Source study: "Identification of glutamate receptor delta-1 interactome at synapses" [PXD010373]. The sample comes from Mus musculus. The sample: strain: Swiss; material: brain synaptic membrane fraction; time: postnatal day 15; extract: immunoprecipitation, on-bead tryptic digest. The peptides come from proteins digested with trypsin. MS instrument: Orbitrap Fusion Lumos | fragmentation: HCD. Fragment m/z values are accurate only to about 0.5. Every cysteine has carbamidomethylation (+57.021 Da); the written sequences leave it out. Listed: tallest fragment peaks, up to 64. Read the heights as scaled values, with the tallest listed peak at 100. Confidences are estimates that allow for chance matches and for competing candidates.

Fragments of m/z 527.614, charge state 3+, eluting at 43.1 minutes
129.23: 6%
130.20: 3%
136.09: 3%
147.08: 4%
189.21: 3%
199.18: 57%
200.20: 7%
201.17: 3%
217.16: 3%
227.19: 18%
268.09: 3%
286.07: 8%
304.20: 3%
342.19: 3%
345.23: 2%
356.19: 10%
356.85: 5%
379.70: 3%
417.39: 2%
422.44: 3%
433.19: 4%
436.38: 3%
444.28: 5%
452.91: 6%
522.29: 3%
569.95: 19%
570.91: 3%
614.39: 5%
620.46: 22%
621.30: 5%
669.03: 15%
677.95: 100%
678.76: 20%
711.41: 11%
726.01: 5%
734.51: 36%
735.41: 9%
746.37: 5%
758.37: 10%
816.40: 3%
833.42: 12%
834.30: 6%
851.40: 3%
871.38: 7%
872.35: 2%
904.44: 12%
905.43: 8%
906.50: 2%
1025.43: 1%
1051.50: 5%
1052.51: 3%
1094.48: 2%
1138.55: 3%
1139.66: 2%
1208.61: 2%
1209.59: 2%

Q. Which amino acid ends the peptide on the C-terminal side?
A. K = lysine.

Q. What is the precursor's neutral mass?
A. Result 1579.820 Da; calc: (m/z − 1.00728) × 3.

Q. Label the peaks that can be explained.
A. 147.08 -> y1, 746.37 -> y6, 833.42 -> y7, 417.39 -> y7^2, 904.44 -> y8, 1138.55 -> y10, 569.95 -> y10^2, 620.46 -> y11^2, 677.95 -> y12^2, 734.51 -> y13^2, 227.19 -> b2, 342.19 -> b3, 356.19 -> y3-18, 816.40 -> y7-17, 669.03 -> y12-18^2, 199.18 -> a2, 834.30 -> y7+i, 905.43 -> y8+i, 1139.66 -> y10+i

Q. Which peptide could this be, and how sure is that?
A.
- LLDTSFASSERLNK, 99%

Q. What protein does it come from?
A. Protein bassoon (Bsn, O88737), residues 2815 to 2828.

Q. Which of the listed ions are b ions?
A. b2 and b3.